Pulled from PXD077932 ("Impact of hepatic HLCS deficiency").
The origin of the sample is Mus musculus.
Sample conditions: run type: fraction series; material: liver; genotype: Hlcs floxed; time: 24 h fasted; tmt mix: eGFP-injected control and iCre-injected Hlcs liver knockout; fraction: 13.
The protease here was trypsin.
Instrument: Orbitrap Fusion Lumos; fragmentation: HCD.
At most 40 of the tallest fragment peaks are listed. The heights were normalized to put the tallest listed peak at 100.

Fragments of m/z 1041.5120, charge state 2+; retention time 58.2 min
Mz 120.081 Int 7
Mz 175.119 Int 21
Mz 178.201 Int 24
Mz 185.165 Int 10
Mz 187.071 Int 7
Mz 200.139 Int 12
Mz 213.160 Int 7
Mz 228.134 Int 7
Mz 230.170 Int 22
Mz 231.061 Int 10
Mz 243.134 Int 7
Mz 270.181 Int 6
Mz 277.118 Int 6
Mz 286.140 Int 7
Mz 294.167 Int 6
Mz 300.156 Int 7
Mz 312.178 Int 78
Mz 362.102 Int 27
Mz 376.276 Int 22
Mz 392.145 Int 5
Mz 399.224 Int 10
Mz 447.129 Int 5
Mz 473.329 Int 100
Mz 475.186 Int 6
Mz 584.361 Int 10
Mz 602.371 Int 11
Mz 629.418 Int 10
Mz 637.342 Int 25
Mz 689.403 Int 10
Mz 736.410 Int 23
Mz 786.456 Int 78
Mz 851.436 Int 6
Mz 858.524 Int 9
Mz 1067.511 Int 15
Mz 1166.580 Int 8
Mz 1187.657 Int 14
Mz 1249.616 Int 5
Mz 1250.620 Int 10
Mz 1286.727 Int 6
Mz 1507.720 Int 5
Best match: IVGELEQM(+15.99)VSEDVPLDHR - 99%
Elemental formula: C88H144N24O32S
Calculated monoisotopic mass: 2081.0099 Da
Error: -0.2 ppm
Matched intensity: 35%
Protein match: Vigilin (Hdlbp, Q8VDJ3)
Location: 1120-1137
Neutral mass: 2081.009 Da
Residues whose order the peaks leave open: I1-V2, L5-M8, S10-E11, P14-D16
Assignments: {"y1": 175.119, "a2": 185.165, "b2": 213.160, "b3": 270.181, "VGE internal": 286.140, "y2-H2O": 294.167, "GEL internal": 300.156, "y2": 312.178, "b4": 399.224, "y5": 637.342, "y6": 736.410, "y7": 851.436, "y9": 1067.511, "y10": 1166.580, "y11-CH4SO": 1249.616}